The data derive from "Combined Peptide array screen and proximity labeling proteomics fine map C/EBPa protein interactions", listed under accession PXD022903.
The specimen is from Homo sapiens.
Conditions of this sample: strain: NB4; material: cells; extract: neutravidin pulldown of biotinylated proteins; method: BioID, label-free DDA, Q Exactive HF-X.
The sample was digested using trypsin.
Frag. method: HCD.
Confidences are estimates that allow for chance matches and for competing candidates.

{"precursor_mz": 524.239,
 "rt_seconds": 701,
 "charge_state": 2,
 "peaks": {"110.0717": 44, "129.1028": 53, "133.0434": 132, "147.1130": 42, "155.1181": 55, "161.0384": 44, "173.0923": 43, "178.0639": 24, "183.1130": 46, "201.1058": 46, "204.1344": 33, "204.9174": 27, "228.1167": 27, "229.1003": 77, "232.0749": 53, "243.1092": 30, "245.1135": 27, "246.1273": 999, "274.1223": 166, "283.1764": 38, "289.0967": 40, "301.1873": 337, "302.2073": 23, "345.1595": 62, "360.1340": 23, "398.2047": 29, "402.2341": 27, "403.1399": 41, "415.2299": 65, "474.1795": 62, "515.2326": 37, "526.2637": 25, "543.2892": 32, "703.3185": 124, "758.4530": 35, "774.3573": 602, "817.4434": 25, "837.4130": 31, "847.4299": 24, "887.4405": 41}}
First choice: C[Carbamidomethyl]IAC[Carbamidomethyl]QNPGK (99%)
Mods: carbamidomethylation on C1 and carbamidomethylation on C4
Theoretical neutral mass: 1046.4637 Da
Intensity explained: 83%
Cleavages seen: 8 of 8
From protein: E3 SUMO-protein ligase RanBP2 (RANBP2, P49792)
Species: Homo sapiens
Neutral mass: 1046.463 Da
Residues the ladder does not order: none
Peak labels: y1+ (147.1130) | y2+ (204.1344) | y3+ (301.1873) | y4+ (415.2299) | y5+ (543.2892) | y6+ (703.3185) | y7+ (774.3573) | y8+ (887.4405) | b2+ (274.1223) | b3+ (345.1595) | y1-H2O+ (129.1028) | y3-H2O+ (283.1764) | y4-NH3+ (398.2047) | y5-NH3+ (526.2637) | a1+ (133.0434) | a2+ (246.1273) | p-H2O++ (515.2326) | AC[Carbamidomethyl] internal (232.0749) | QN internal (243.1092) | C[Carbamidomethyl]Q internal (289.0967) | AC[Carbamidomethyl]Q internal (360.1340) | C[Carbamidomethyl]QN internal (403.1399) | AC[Carbamidomethyl]QN internal (474.1795)